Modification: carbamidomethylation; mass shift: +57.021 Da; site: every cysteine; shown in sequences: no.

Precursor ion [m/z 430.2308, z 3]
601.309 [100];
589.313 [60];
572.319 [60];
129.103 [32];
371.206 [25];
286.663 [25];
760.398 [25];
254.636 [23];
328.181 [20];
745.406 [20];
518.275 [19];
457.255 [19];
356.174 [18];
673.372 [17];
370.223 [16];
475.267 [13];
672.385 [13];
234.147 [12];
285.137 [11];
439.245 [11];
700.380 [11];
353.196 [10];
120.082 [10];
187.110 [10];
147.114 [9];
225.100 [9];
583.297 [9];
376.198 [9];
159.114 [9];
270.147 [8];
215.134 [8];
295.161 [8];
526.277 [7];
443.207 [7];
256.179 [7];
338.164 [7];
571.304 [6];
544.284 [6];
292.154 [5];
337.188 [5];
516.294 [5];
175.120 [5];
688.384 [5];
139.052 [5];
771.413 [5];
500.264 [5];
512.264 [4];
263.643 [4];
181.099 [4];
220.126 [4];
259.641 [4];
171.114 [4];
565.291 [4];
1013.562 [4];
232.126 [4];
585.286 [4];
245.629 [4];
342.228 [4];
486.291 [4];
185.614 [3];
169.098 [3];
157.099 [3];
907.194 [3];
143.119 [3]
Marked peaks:
147.114	y(1) +K
234.147	y(2) +S
371.206	y(3) +H
518.275	y(4) +F
259.641	y(4)++
589.313	y(5) +A
295.161	y(5)++
688.384	y(6) +V
745.406	y(7) +G
256.179	b(2) +RV
370.223	b(3) +N
185.614	b(3)++
457.255	b(4) +S
544.284	b(5) +S
601.309	b(6) +G
700.380	b(7) +V
771.413	b(8) +A
129.103	y(1)-H2O
500.264	y(4)-H2O
571.304	y(5)-H2O
353.196	b(3)-NH3
439.245	b(4)-H2O
220.126	b(4)-H2O++
526.277	b(5)-H2O
263.643	b(5)-H2O++
583.297	b(6)-H2O
292.154	b(6)-H2O++
342.228	a(3)
516.294	a(5)
672.385	a(7)
143.119	internal-VA-CO
157.099	internal-GV
171.114	internal-VA
225.100	internal-HS
285.137	internal-FH
356.174	internal-AFH
443.207	internal-AFHS
120.082	Imm-F
Shortlist:
* RVNSSGVAFHSK, very strong
Modifications: none; Error: +1.7 ppm; Explained intensity: 64%; Backbone bonds with an ion: 10 of 11; Source protein: Fatty acid synthase (LOC113498344, A0A7E5W0P0); Residues: 687-698; Species: Trichoplusia ni; Measured neutral mass: 1287.671 Da

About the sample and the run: The sample was sourced from Trichoplusia ni. Enzyme: trypsin. Acquired on Orbitrap Exploris 480 with HCD.